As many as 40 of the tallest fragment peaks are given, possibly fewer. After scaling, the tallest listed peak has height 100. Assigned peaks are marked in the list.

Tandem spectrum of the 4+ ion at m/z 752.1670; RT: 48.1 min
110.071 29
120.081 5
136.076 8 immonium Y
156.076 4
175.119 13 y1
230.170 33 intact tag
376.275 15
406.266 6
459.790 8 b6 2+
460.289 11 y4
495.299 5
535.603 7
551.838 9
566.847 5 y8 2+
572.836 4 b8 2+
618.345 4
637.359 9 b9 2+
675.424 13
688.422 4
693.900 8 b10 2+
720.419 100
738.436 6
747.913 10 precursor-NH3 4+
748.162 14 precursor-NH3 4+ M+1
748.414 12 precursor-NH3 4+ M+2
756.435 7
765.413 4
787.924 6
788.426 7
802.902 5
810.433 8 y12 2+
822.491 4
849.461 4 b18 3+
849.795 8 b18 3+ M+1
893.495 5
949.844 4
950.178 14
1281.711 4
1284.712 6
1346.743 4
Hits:
  RYAGLK(+229.16)PEELPTC(+57.02)ESLK(+229.16)DTIAR (0.90)
PTMs: a TMT 6/10/11-plex tag on K6, carbamidomethylation on C13 and a TMT 6/10/11-plex tag on K17 | Calculated mass: 3004.6421 Da | Precursor mass error: -1.1 ppm | Source protein: Phosphoglycerate mutase 2 (Pgam2, O70250) | Residues the ladder does not order: R1-K6, P7-E8, P11-E14, S15-D18, T19-A21

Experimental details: The analysed material came from Mus musculus. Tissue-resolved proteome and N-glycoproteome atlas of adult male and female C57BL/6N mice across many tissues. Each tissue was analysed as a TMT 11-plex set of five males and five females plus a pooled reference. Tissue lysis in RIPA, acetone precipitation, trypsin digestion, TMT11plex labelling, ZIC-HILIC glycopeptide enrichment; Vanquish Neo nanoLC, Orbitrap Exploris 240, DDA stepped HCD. Recorded for this sample: strain: C57BL/6N; sex: male and female mixed in TMT set. The digest was prepared with trypsin. Peptides were fragmented with HCD and the spectra were recorded on Orbitrap Exploris 240.